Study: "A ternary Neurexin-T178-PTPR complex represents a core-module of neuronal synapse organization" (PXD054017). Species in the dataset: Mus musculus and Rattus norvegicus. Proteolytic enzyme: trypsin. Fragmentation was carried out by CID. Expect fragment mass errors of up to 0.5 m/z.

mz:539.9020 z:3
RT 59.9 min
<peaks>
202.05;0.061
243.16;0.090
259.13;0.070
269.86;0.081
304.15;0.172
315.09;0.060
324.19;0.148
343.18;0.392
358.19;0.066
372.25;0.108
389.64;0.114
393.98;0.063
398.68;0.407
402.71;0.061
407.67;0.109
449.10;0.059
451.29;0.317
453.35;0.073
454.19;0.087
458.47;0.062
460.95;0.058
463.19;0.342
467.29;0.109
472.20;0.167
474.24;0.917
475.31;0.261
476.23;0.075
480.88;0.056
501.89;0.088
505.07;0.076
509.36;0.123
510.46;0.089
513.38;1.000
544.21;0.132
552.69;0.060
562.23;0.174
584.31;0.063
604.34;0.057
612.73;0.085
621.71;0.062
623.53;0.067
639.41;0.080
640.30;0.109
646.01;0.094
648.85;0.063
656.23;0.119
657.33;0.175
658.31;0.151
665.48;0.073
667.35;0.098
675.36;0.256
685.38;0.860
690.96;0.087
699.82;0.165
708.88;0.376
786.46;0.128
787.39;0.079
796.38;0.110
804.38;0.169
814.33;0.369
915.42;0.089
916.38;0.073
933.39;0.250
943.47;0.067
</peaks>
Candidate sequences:
#1 SNSSWLEEFSM[+15.9949]ER | 0.99
Mods: oxidation on M11
Calculated monoisotopic mass: 1616.6777 Da
Precursor error: +4.0 ppm
Intensity explained: 53%
Bond coverage: 10 of 12
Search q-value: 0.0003
Order taken from the database: S1-N2, E12-R13
Assignments: 304.15 y2; 451.29 y3; 269.86 y4 2+; 685.38 y5; 343.18 y5 2+; 814.33 y6; 407.67 y6 2+; 943.47 y7; 472.20 y7 2+; 621.71 y9 2+; 665.48 y10 2+; 708.88 y11 2+; 202.05 b2; 562.23 b5; 675.36 b6; 804.38 b7; 402.71 b7 2+; 933.39 b8; 467.29 b8 2+; 584.31 b10 2+; 796.38 y6-H2O; 398.68 y6-H2O 2+; 463.19 y7-H2O 2+; 612.73 y9-H2O 2+; 699.82 y11-H2O 2+; 358.19 b4-H2O; 544.21 b5-H2O; 915.42 b8-H2O; 648.85 b11-H2O 2+